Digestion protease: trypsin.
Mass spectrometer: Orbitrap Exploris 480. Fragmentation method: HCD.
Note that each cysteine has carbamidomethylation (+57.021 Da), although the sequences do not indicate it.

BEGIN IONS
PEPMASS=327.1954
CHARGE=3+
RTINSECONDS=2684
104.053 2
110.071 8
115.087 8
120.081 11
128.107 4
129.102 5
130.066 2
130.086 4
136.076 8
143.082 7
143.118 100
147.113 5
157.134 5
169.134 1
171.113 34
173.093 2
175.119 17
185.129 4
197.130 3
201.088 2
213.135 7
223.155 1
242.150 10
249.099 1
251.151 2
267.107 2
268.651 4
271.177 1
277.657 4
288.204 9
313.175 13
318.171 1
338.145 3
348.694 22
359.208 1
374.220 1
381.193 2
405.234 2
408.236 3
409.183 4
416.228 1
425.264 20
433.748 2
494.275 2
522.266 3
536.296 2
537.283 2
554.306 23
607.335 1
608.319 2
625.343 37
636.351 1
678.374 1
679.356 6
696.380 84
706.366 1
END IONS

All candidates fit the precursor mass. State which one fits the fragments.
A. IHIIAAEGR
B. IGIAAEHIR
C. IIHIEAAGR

The peptide is IGIAAEHIR (B). In terms of matched b and y ions, the counts are 3 for A, 13 for B and 3 for C.

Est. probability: 0.99
Ions assigned:
175.119,y1
288.204,y2
425.264,y3
213.135,y3 2+
554.306,y4
277.657,y4 2+
625.343,y5
313.175,y5 2+
696.380,y6
348.694,y6 2+
405.234,y7 2+
433.748,y8 2+
171.113,b2
271.177,y2-NH3
408.236,y3-NH3
536.296,y4-H2O
537.283,y4-NH3
268.651,y4-H2O 2+
607.335,y5-H2O
608.319,y5-NH3
678.374,y6-H2O
679.356,y6-NH3
143.118,a2
115.087,AA-CO internal
143.082,AA internal
157.134,IA-CO internal
173.093,AE-CO internal
185.129,IA internal
201.088,AE internal
223.155,HI-CO internal
242.150,GIA internal
249.099,EH-H2O internal
251.151,HI internal
267.107,EH internal
338.145,AEH internal
409.183,AAEH internal
110.071,H immonium